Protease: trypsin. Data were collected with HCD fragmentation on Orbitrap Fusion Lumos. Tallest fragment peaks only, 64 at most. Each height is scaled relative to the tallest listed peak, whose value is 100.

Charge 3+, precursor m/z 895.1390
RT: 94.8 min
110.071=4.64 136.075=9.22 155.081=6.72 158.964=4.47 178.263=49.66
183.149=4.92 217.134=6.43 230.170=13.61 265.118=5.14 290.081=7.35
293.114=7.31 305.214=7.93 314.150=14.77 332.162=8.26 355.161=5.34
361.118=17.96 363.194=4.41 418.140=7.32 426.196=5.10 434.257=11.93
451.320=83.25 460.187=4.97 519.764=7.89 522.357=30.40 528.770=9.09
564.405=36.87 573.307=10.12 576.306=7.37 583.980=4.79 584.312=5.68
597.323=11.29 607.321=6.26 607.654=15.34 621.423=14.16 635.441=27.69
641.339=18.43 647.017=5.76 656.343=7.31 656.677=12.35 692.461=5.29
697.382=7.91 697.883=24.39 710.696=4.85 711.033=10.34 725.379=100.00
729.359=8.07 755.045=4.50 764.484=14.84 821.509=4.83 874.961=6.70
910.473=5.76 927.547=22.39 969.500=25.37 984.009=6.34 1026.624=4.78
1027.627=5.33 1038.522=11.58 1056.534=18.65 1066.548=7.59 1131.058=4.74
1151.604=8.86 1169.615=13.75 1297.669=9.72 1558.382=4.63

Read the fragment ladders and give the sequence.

Precursor m/z 895.1390 at 3+ works out to 2682.395 Da neutral mass.

Series: y; read from: C-terminus; start: water plus a proton (19.018):
y1 451.320: +432.302 = K(+304.21)
y2 564.405: +113.085 = L/I
y3 635.441: +71.036 = A
y4 764.484: +129.043 = E
y5 927.547: +163.063 = Y
y6 1026.624: +99.077 = V
Between the last y ion and the whole peptide (MH+): 1656.78 = unidentified residues

b ladder from the N-terminus, baseline proton = 1.007:
b1 434.257: +433.250 = E with the terminal +304.21
b2 597.323: +163.066 = Y
b3 725.379: +128.056 = Q
b5 969.500: +244.121 = possibly F + P, or L/I + M
b6 1056.534: +87.034 = S
b7 1169.615: +113.081 = L/I
b8 1297.669: +128.054 = Q

The complement of y 1026.624 lies 360.12 from b 1297.669: unidentified residues

These steps get as far as [TMTpro]-EYQ<244.121>SLQ<360.12>VYEALK[TMTpro], leaving the gaps open. L is written for L/I.

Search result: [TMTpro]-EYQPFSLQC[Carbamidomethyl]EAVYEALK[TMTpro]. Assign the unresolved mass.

244.121: PF, 244.121 by calculation
360.12: C[Carbamidomethyl]EA, 360.110 by calculation
The whole peptide comes to 2682.386 Da, against 2682.395 measured.

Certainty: 0.99
Fragment annotation: immonium Y = 136.075; internal YE-CO = 265.118; internal C[Carbamidomethyl]E = 290.081; internal YE = 293.114; intact tag = 305.214; internal PFS-H2O = 314.150; internal PFS = 332.162; internal C[Carbamidomethyl]EA = 361.118; internal QC[Carbamidomethyl]E = 418.140; b1 = 434.257; y1 = 451.320; internal C[Carbamidomethyl]EAV = 460.187; y2 = 564.405; internal PFSLQ = 573.307; b2 = 597.323; y3 = 635.441; a3 = 697.382; b3 = 725.379; y4 = 764.484; y5 = 927.547; b5 = 969.500; y6 = 1026.624; y6 isotope = 1027.627; b6-H2O = 1038.522; b6 = 1056.534; b7-H2O = 1151.604; b7 = 1169.615; b8 = 1297.669